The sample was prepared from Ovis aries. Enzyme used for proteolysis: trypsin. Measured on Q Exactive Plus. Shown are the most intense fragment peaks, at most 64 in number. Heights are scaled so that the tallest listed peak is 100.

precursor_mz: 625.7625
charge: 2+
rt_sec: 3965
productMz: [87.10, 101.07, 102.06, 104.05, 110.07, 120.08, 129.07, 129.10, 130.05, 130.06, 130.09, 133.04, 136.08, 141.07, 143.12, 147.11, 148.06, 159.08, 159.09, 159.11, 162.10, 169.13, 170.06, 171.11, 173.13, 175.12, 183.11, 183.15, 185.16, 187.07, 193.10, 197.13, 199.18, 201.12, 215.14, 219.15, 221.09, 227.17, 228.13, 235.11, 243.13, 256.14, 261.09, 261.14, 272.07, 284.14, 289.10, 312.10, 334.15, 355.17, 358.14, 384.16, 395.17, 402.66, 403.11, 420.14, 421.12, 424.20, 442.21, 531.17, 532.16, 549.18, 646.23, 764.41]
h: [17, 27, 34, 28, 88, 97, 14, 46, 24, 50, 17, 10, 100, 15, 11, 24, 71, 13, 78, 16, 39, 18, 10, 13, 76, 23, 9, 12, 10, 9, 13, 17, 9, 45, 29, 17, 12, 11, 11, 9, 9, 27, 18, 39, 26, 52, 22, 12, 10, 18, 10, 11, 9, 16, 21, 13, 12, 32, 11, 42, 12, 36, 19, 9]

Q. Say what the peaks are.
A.
  148.06 y1 +E
  261.14 y2 +L
  289.10 b2 +QC(+57.02)
  420.14 b3 +M
  549.18 b4 +E
  646.23 b5 +P
  130.05 y1-18
  243.13 y2-18
  272.07 b2-17
  403.11 b3-17
  531.17 b4-18
  101.07 a1
  355.17 internal PWA
  358.14 internal MEP
  421.12 internal C(+57.02)ME
  442.21 internal PWAS
  102.06 immonium E
  104.05 immonium M
  133.04 immonium C(cam)
  159.09 immonium W

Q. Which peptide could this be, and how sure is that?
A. QC(+57.02)MEPWASLE
Match probability: 99%

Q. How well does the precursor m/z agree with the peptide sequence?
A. By calculation the m/z is 625.7626, which means an error of -0.2 ppm.